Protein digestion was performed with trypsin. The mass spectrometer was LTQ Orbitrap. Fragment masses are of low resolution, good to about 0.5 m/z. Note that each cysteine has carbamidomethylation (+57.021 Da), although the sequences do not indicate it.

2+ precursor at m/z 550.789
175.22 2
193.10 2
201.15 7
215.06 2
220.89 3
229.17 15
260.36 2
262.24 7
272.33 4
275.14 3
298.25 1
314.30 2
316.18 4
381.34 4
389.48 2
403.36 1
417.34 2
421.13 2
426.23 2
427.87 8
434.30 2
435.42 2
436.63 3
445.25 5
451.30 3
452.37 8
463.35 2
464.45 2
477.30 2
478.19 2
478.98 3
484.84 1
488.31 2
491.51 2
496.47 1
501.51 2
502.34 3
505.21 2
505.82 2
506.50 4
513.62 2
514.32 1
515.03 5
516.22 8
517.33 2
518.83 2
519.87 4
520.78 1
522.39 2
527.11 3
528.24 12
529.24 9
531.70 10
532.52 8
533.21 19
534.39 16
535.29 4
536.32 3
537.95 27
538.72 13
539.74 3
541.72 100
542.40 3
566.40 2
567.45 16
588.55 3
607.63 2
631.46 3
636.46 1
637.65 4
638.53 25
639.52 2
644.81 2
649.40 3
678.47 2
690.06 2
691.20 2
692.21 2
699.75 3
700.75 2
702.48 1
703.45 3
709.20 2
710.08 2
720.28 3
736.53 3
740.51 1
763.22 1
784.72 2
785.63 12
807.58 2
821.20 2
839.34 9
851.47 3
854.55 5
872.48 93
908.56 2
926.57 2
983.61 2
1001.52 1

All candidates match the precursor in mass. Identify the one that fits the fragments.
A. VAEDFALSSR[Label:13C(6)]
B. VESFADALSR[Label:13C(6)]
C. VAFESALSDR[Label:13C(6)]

B, sequence VESFADALSR[Label:13C(6)]. Series b and y, matched ions: 3 for A, 15 for B and 5 for C.

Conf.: firm
Annotation:
381.34  y3
452.37  y4
567.45  y5
638.53  y6
785.63  y7
872.48  y8
229.17  b2
316.18  b3
649.40  b6
720.28  b7
854.55  y8-H2O
427.87  y8-H2O++
445.25  b4-H2O
516.22  b5-H2O
631.46  b6-H2O
201.15  a2
541.72  p-H2O++
517.33  b5-H2O isotope
639.52  y6 isotope